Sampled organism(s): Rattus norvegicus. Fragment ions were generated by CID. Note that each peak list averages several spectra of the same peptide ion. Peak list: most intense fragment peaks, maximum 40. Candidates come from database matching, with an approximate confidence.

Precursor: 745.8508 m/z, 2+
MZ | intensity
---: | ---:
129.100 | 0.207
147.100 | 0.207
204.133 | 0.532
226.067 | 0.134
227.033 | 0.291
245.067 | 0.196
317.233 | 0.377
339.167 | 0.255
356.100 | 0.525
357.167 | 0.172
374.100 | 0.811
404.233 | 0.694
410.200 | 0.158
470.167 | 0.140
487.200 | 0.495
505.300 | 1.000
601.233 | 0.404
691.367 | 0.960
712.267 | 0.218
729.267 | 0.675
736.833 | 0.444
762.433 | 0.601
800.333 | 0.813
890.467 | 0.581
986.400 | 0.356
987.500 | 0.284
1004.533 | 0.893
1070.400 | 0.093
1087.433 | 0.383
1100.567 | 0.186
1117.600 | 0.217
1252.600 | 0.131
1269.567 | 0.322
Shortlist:
1. C(pyrocam)TELNQAWTSLGK, probability 99%
Calculated mass: 1489.6871 Da | Matched intensity: 81% | Protein: Spectrin alpha chain, non-erythrocytic 1 (Sptan1, P16086) | Location: 1314-1326 | Protein's organism: Rattus norvegicus | Order not shown by the fragments: C1-T2, S10-L11, G12-K13
Ion assignments: 204.13 y2 | 505.30 y5 | 691.37 y6 | 762.43 y7 | 890.47 y8 | 1004.53 y9 | 1117.60 y10 | 245.07 b2 | 374.10 b3 | 487.20 b4 | 601.23 b5 | 729.27 b6 | 800.33 b7 | 986.40 b8 | 1087.43 b9 | 129.10 y1-H2O | 987.50 y9-NH3 | 1100.57 y10-NH3 | 356.10 b3-H2O | 712.27 b6-NH3 | 1070.40 b9-NH3 | 1269.57 b11-H2O | 736.83 precursor-H2O++